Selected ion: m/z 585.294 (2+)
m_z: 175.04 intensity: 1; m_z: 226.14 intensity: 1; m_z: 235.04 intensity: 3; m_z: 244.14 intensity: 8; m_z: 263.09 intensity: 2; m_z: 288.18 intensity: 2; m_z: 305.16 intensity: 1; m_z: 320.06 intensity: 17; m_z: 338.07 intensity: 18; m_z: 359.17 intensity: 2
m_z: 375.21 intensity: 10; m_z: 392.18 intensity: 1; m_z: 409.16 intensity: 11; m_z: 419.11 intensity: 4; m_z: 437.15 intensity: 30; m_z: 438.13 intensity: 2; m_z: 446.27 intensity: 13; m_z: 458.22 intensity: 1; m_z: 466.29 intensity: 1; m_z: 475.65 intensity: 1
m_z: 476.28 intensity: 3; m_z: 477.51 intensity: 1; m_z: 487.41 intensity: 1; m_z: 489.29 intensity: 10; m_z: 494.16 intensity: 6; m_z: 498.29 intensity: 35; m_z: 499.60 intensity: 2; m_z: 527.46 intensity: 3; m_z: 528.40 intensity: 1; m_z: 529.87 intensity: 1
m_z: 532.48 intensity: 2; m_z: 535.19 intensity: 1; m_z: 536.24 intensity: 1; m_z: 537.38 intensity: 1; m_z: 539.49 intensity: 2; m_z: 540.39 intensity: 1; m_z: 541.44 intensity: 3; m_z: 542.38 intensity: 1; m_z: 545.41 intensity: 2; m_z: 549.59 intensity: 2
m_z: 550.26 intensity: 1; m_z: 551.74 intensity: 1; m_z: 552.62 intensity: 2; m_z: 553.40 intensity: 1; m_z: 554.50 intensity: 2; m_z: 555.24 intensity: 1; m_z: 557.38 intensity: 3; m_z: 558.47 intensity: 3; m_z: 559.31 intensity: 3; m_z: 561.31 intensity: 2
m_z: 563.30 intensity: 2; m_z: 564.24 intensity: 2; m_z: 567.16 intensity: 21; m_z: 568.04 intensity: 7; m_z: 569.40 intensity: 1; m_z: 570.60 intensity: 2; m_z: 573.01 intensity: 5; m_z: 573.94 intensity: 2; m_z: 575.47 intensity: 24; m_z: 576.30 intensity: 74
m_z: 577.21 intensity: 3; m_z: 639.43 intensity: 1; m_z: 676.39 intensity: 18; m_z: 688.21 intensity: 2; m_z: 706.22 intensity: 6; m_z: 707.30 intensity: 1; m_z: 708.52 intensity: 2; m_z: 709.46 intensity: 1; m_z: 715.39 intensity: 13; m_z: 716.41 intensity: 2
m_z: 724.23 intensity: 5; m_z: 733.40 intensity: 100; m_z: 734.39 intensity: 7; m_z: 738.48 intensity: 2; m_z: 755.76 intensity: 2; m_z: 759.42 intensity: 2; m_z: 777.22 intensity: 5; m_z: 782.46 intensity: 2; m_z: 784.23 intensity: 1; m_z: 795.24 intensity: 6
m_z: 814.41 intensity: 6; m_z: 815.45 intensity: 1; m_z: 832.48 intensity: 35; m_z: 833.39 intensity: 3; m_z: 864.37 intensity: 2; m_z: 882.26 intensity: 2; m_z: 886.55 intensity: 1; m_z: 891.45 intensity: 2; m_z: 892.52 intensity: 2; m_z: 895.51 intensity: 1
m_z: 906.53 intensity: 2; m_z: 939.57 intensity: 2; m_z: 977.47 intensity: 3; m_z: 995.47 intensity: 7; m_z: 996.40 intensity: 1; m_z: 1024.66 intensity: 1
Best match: SSYVGTEASLR (prob. 99%)
Formula: C49H80N14O19
Share of listed intensity explained: 75%
Bond coverage: 7 of 10
Neutral mass: 1168.573 Da
Stretches of unproven order: T6-E7, L10-R11
Peak identities: 288.18 -> y2, 320.06 -> b3-H2O, 338.07 -> b3, 375.21 -> y3, 409.16 -> a4, 419.11 -> b4-H2O, 437.15 -> b4, 438.13 -> b4 13C, 446.27 -> y4, 476.28 -> b5-H2O, 489.29 -> y9-H2O^2, 494.16 -> b5, 498.29 -> y9^2, 557.38 -> y5-H2O, 567.16 -> a6, 576.30 -> prec-H2O^2, 676.39 -> y6, 706.22 -> b7-H2O, 707.30 -> b7-H2O 13C, 715.39 -> y7-H2O, 724.23 -> b7, 733.40 -> y7, 734.39 -> y7 13C, 777.22 -> b8-H2O, 795.24 -> b8, 814.41 -> y8-H2O, 815.45 -> y8-H2O 13C, 832.48 -> y8, 833.39 -> y8 13C, 882.26 -> b9

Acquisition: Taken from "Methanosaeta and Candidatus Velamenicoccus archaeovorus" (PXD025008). Sample details: run type: fraction series; organism: Methanosaeta and Candidatus Velamenicoccus archaeovorus (enrichment culture); material: cells; medium: methanogenic medium with limonene as carbon source; fraction: gel slice 10. Enzyme: trypsin. Fragmentation: CID; instrument: LTQ Orbitrap Velos. Fragment tolerance: 0.5 m/z.